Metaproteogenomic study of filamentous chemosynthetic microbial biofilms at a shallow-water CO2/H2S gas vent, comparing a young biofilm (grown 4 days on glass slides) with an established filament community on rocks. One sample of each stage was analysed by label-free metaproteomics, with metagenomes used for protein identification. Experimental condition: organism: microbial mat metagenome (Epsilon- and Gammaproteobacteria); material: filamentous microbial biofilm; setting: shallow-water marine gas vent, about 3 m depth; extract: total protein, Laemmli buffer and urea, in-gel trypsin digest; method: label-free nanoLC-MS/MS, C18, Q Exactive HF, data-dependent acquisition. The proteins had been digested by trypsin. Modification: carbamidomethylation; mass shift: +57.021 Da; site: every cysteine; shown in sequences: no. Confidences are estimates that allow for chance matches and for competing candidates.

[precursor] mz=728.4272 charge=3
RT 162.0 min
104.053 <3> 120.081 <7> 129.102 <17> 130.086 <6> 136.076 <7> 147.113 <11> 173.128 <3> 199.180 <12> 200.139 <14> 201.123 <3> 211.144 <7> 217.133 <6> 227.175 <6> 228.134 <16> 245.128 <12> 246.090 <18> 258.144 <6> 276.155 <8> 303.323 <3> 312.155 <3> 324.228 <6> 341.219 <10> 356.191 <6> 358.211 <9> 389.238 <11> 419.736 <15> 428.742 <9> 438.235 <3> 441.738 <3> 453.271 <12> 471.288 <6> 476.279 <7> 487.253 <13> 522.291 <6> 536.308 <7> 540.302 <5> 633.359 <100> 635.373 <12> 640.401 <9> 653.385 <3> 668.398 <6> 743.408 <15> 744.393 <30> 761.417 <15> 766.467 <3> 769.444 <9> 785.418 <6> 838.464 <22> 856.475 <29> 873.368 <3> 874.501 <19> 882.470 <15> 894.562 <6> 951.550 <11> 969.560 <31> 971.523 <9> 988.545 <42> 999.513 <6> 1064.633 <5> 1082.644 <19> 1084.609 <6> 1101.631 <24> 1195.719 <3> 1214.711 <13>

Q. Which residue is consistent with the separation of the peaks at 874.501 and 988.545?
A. The peaks are 114.044 apart, matching asparagine (N) with residue mass 114.043.

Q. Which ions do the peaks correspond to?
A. 147.113 = y1, 276.155 = y2, 389.238 = y3, 536.308 = y4, 633.359 = y5, 761.417 = y6, 874.501 = y7, 988.545 = y8, 1101.631 = y9, 1214.711 = y10, 640.401 = b6, 769.444 = b7, 856.475 = b8, 428.742 = b8^2, 969.560 = b9, 1082.644 = b10, 1195.719 = b11, 129.102 = y1-H2O, 130.086 = y1-NH3, 258.144 = y2-H2O, 743.408 = y6-H2O, 744.393 = y6-NH3, 971.523 = y8-NH3, 1084.609 = y9-NH3, 838.464 = b8-H2O, 419.736 = b8-H2O^2, 951.550 = b9-H2O, 476.279 = b9-H2O^2, 1064.633 = b10-H2O, 173.128 = int. SI-CO, 199.180 = int. LI-CO, 200.139 = int. IN-CO, 201.123 = int. SI, 211.144 = int. PL, 217.133 = int. PF-CO, 227.175 = int. LI, 228.134 = int. IN, 245.128 = int. PF, 324.228 = int. PLI, 341.219 = int. LIN, 356.191 = int. NLQ, 358.211 = int. PFL, 453.271 = int. PLIE, 487.253 = int. PFLE, 540.302 = int. PLIES, 653.385 = int. PLIESI, 120.081 = imm F

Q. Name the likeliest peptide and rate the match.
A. TSKPLIESILINLQPFLEK
Certainty: 99%